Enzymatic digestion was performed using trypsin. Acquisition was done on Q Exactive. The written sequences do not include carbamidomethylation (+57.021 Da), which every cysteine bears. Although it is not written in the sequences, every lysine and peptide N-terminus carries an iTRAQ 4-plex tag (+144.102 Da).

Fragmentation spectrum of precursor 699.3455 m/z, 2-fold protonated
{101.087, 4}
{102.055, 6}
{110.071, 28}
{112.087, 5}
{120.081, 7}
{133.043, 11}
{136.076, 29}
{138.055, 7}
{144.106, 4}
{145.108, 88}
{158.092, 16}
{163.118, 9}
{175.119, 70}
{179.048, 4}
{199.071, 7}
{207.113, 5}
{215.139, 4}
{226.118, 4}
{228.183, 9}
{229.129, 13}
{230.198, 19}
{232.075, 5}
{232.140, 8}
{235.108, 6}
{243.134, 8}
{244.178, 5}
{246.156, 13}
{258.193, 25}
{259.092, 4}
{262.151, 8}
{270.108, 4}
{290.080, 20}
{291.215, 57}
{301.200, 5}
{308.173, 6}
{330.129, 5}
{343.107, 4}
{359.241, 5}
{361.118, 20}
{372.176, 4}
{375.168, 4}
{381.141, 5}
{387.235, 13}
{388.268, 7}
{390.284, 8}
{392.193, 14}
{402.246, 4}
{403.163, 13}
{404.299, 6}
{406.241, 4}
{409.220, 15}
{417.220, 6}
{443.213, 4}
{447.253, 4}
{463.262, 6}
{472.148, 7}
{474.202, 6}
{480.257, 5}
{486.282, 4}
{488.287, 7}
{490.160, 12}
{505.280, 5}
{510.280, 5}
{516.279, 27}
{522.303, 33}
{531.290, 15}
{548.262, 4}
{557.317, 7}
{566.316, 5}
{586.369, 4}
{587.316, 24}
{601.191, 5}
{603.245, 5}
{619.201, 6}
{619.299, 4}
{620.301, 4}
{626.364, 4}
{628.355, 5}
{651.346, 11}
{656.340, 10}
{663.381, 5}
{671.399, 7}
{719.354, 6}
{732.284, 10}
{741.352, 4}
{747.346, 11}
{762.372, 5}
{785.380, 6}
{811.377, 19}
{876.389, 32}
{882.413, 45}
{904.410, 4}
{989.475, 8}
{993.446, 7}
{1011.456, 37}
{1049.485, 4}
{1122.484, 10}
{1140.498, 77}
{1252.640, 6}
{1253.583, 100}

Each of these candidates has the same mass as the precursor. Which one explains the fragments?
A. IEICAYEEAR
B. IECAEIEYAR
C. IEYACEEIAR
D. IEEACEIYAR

(D)

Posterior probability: 0.99
Fragment assignments:
145.108	cleaved tag
1140.498	y9
175.119	y1
882.413	y7
1011.456	y8
522.303	y4
876.389	b6
136.076	imm(Y)
516.279	b3
258.193	b1
587.316	b4
361.118	EAC internal
290.080	CE internal
811.377	y6
230.198	a1
158.092	y1-NH3
409.220	y3
392.193	y3-NH3
246.156	y2
403.163	CEI internal
229.129	y2-NH3
387.235	b2
490.160	EEAC internal
133.043	imm(C(cam))
651.346	y5
747.346	b5
1122.484	y9-H2O
989.475	b7
243.134	EI internal
488.287	a3
993.446	y8-H2O
719.354	a5
102.055	imm(E)
235.108	YA internal
474.202	ACEI internal
112.087	imm(R-NH3)
232.075	AC internal
505.280	y4-NH3
359.241	a2
207.113	YA-CO internal
330.129	EEA internal
343.107	EAC-H2O internal
215.139	EI-CO internal
259.092	EE internal